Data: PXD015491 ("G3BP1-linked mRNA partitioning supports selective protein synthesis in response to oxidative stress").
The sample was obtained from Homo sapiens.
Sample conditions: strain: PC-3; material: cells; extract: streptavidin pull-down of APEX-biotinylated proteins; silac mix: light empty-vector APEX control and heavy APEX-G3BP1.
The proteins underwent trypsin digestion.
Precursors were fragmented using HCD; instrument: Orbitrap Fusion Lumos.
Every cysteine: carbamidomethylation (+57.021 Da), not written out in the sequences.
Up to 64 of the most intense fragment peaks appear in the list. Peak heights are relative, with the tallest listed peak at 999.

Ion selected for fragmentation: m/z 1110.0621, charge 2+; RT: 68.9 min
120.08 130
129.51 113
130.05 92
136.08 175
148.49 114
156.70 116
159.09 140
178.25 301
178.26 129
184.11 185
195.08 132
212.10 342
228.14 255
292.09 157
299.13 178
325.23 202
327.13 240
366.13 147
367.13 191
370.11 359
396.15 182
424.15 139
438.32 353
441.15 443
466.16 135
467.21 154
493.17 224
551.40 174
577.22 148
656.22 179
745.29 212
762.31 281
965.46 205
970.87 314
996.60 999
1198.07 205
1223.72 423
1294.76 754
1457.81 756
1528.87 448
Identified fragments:
y(3) +GLK[+8.0142]	325.23
y(4) +L	438.32
y(5) +I	551.40
y(9)	996.60
y(11) +IN	1223.72
y(12) +A	1294.76
y(13) +Y	1457.81
y(14) +A	1528.87
b(2) +NP	212.10
b(3) +D	327.13
b(8)	762.31
b(2)-NH3	195.08
b(4)-NH3	367.13
b(5)-NH3	424.15
b(8)-NH3	745.29
a(2)	184.11
a(3)	299.13
IN internal	228.14
PDGGSY internal	577.22
immonium F	120.08
immonium Y	136.08
Suggested sequence: NPDGGSYAYAINPNSFILGLK[+8.0142]
Reliability: 99%
Other contenders: n/a
Chemical formula: C95[13C]6H151N23[15N]2O31
Precursor error: -2.4 ppm
Explained intensity: 64%
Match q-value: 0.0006
From protein: 2'-5'-oligoadenylate synthase-like protein (OASL, Q15646)
Protein positions: 440-460
Protein's organism: Homo sapiens
Precursor neutral mass: 2218.110 Da
Order taken from the database: N1-P2, G4-Y7, I11-N12, P13-F16, G19-K21